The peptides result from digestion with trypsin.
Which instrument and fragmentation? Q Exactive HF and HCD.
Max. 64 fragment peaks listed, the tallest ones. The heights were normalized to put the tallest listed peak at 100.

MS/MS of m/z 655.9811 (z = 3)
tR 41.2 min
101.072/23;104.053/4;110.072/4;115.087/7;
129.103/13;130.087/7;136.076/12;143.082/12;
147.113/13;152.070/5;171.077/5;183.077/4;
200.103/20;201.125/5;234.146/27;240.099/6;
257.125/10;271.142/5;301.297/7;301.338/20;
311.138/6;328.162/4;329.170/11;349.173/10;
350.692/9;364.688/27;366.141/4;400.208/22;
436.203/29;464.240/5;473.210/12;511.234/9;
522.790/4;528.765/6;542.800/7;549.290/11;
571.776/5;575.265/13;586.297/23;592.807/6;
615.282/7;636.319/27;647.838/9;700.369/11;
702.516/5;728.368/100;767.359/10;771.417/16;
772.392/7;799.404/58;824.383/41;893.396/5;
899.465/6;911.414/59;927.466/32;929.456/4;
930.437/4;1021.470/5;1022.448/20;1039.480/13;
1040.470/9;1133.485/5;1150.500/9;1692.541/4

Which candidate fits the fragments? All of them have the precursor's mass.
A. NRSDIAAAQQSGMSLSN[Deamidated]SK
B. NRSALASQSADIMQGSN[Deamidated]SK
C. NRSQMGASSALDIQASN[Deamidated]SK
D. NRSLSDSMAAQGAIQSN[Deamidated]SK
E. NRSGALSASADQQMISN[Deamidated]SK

(A)

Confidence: 99%
Peak assignments:
147.113 y1
234.146 y2
349.173 y3
436.203 y4
549.290 y5
636.319 y6
767.359 y7
824.383 y8
911.414 y9
1039.480 y10
473.210 b4
586.297 b5
329.170 b6++
728.368 b7
364.688 b7++
799.404 b8
400.208 b8++
927.466 b9
464.240 b9++
571.776 b11++
129.103 y1-H2O
130.087 y1-NH3
893.396 y9-H2O
1021.470 y10-H2O
1022.448 y10-NH3
511.234 y10-H2O++
1150.500 y11-NH3
575.265 y11-H2O++
771.417 a8
899.465 a9
115.087 AA-CO internal
143.082 AA internal
200.103 AQ internal
201.125 SL internal
257.125 QQ internal
271.142 AAQ internal
328.162 AQQ internal
101.072 Imm-Q
104.053 Imm-M